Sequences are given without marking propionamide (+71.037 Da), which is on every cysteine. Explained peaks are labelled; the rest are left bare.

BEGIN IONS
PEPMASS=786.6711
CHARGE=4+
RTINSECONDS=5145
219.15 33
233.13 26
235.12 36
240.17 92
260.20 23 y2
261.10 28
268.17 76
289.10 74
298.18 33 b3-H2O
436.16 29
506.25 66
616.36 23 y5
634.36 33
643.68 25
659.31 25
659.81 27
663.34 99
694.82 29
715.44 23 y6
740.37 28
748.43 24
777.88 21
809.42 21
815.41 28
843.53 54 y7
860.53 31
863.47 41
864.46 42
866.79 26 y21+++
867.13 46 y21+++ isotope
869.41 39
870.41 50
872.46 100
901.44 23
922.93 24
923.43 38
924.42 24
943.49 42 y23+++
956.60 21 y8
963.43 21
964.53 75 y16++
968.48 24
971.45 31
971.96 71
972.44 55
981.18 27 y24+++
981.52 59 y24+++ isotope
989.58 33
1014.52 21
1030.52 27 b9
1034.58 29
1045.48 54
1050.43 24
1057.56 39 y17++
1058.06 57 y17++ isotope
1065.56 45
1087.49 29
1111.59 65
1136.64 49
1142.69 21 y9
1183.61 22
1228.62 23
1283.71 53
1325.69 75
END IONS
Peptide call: TTITEPHHIWPTLTDEEWIKVEVQLK 90%
Precursor error: +6.8 ppm; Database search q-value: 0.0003; From protein: Pre-mRNA-processing-splicing factor 8 (PRPF8, Q6P2Q9); Observed mass: 3142.655 Da

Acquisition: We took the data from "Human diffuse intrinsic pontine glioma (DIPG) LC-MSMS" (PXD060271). The sample was prepared from Homo sapiens. The digesting enzyme was trypsin. The spectra come from Q Exactive HF, and fragmentation was by HCD.